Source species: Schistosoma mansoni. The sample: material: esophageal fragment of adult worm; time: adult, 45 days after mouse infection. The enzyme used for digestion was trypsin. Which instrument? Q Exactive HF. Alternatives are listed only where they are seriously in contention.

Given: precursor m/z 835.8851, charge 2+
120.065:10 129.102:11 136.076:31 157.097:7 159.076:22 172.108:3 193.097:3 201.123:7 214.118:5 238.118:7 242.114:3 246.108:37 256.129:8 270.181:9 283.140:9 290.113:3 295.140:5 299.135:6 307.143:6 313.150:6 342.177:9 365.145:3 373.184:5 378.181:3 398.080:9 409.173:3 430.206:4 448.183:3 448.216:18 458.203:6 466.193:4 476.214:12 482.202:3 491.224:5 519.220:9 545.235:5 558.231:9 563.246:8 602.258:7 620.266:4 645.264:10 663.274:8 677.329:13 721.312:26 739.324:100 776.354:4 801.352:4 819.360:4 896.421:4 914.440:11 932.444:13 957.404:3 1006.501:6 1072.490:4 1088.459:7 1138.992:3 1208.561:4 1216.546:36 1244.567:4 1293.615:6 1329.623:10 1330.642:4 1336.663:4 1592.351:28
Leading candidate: GVISGPGSGGYPGTGYSGT
Assignment confidence: 0.90
Elemental formula: C72H107N19O27; Error: -1.6 ppm; Matched intensity: 55%; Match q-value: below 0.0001; Observed mass: 1669.756 Da
Ion assignments:
739.32  y8
246.11  y3-H2O
136.08  imm(Y)
721.31  y8-H2O
159.08  y2-H2O
932.44  b11
476.21  PGTGY internal
129.10  a2
914.44  b11-H2O
120.07  y1
519.22  PGSGGY internal
270.18  b3
256.13  PGT internal
563.25  PGTGYS internal
238.12  PGT-H2O internal
157.10  b2
201.12  IS internal
313.15  PGTG internal
299.14  SGPG internal
466.19  y5-H2O
409.17  y4-H2O
242.11  SGP internal
365.15  SGGY internal